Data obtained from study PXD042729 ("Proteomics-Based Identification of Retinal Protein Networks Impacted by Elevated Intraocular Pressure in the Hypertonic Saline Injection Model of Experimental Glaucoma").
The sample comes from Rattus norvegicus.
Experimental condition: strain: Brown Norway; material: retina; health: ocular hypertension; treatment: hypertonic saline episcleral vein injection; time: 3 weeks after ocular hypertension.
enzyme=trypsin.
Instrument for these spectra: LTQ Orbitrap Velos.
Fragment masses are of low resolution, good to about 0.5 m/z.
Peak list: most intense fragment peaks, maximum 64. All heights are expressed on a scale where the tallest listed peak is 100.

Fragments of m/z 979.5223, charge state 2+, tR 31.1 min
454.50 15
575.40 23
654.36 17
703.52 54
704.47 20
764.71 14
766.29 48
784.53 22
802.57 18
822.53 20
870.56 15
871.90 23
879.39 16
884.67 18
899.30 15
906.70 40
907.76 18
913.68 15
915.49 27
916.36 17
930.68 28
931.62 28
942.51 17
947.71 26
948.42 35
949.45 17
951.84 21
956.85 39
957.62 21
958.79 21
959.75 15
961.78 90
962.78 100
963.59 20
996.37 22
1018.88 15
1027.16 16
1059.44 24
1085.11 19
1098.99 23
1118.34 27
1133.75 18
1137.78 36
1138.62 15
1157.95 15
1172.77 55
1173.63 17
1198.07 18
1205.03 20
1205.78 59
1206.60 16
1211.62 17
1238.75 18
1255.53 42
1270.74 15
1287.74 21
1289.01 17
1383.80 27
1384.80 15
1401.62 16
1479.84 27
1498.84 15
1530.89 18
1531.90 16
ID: NSLLNEDLEKVKNWQK
Certainty: near certain
Molecular formula: C86H140N24O28 | Backbone bonds with an ion: 9 of 15 | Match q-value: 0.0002 | Taxon: Rattus norvegicus | Precursor neutral mass: 1957.030 Da | Order taken from the database: N1-L3, N5-E6, L8-E9, N13-Q15
Annotated peaks:
mz,ion
575.40,y4
654.36,b6-NH3
703.52,y5
704.47,y5 isotope
766.29,y12(2+)
784.53,y6-H2O
802.57,y6
822.53,y13(2+)
906.70,b15(2+)
913.68,y7-NH3 or y15-H2O(2+)
930.68,y7
1172.77,y9
1173.63,y9 isotope
1238.75,b11-NH3
1270.74,y10-NH3
1287.74,y10
1383.80,b12
1384.80,b12 isotope
1479.84,b13-H2O
1530.89,y12
1531.90,y12 isotope